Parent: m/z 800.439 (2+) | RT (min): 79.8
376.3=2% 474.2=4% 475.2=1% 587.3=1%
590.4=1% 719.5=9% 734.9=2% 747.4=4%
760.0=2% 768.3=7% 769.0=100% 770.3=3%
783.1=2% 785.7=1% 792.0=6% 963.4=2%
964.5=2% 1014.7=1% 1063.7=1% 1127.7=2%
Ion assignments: {"y(1)": 376.3, "b(2)": 474.2, "b(2) isotope": 475.2, "y(4)": 719.5}
First choice: (tmt)-EDIFM(ox)ETLK(tmt), probability 0.90
Modified residues: a TMT 6/10/11-plex tag on the N-terminus, oxidation on M5 and a TMT 6/10/11-plex tag on K9; Elemental formula: C66[13C]8H120N12[15N]2O22S; Theoretical neutral mass: 1598.8631 Da; Share of listed intensity explained: 10%; Bonds covered: 3 of 8; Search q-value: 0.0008; Protein's organism: Homo sapiens; Observed mass: 1598.863 Da; Residues whose order the peaks leave open: E1-D2, I3-M5, E6-L8

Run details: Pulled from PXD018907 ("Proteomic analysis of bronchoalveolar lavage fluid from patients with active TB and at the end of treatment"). The sample material stems from Homo sapiens. Exploratory study of the host proteome in bronchoalveolar lavage fluid supernatant from tuberculosis patients, comparing active pretreatment TB cases with clinically cured patients at the end of standard 6-month therapy (one of whom later relapsed). All ten patient samples were multiplexed in a single TMT 10-plex set and fractionated into 10 fractions before LC-MS. Sample details: material: bronchoalveolar lavage fluid supernatant; mixed groups: active TB pretreatment and end of treatment in one TMT set; extract: albumin and IgG depleted, C18 StageTip fractionated peptides; fraction: fraction 4. The digestion used trypsin. Fragmentation: CID; instrument: Orbitrap Fusion Lumos. Low-resolution MS/MS; allow 0.5 m/z on fragment masses.